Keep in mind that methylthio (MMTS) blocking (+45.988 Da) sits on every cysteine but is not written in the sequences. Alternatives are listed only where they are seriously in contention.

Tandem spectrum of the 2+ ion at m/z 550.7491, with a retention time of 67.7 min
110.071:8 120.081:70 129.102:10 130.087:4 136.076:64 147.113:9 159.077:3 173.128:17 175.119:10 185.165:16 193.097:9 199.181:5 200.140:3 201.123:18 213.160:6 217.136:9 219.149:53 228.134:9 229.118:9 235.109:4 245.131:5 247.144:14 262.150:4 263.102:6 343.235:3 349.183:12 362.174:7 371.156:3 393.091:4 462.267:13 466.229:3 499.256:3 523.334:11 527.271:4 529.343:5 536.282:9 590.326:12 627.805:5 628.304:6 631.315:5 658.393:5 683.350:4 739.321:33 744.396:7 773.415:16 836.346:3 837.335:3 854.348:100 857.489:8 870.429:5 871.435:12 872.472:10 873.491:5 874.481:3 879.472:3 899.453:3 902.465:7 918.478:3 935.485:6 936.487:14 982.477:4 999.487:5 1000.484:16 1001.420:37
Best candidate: VFDCQLSSR
How sure: almost certain
Calculated mass: 1099.4791 Da
Precursor mass error: +4.2 ppm
Explained intensity: 53%
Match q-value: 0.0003
Protein: Alpha-mannosidase 2 (Man2a1, P28494)
Protein positions: 1078-1086
Species: Rattus norvegicus
Measured neutral mass: 1099.484 Da
Order taken from the database: none
Fragment matches:
y1	175.119
y2	262.150
y3	349.183
y4	462.267
y5	590.326
y6	739.321
y7	854.348
y8	1001.420
b2	247.144
b3	362.174
y7-H2O	836.346
a2	219.149
LS-CO internal	173.128
LS internal	201.123
FD-CO internal	235.109
FD internal	263.102
DCQ internal	393.091
imm. F	120.081

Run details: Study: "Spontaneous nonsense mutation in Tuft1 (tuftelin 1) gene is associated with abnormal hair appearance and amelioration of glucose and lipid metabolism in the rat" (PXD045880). organism=Rattus norvegicus. Recorded for this sample: strain: BXH6 recombinant inbred; material: liver; genotype: wild type. The enzyme used for digestion was trypsin. Peptides were fragmented with HCD and the spectra were recorded on Orbitrap Exploris 480.